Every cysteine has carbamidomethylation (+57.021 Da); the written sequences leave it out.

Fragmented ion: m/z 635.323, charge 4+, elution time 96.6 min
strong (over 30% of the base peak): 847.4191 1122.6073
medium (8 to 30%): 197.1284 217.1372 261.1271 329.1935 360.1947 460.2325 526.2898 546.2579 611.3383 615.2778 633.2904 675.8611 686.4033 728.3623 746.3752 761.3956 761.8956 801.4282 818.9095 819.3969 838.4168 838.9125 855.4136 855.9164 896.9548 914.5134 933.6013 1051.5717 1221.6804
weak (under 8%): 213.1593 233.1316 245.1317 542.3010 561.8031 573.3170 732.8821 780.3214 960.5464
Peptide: M(ox)LVGESLVGDGNEVAHIDLIMGPR (99%)
Mods: oxidation on M1
Theoretical neutral mass: 2537.2618 Da
Matched intensity: 89%
Bonds covered: 19 of 23
Observed mass: 2537.263 Da
Marked peaks: 197.13 b2-CH4SO | 213.16 internal-LV | 217.14 internal-IM-CO | 233.13 a2 | 245.13 internal-IM | 261.13 b2 | 329.19 y3 | 360.19 b3 | 460.23 y4 | 526.29 y9^2 | 546.26 b5 | 561.80 y10^2 | 573.32 y5 | 611.34 y11^2 | 615.28 b6-H2O | 633.29 b6 | 675.86 y12^2 | 686.40 y6 | 728.36 b7-H2O | 732.88 y13^2 | 746.38 b7 | 761.40 y14^2 | 761.90 y14^2 isotope | 801.43 y7 | 818.91 y15^2 | 838.42 y16-H2O^2 | 838.91 y16-NH3^2 | 847.42 y16^2 | 896.95 y17^2 | 914.51 y8 | 1051.57 y9 | 1122.61 y10 | 1221.68 y11

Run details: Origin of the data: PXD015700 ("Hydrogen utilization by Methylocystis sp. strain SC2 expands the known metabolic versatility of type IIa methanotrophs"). Sample species: Methylocystis hydrogenophila. Recorded for this sample: strain: SC2; material: cells. The peptides result from digestion with trypsin. Instrument of acquisition: Q Exactive.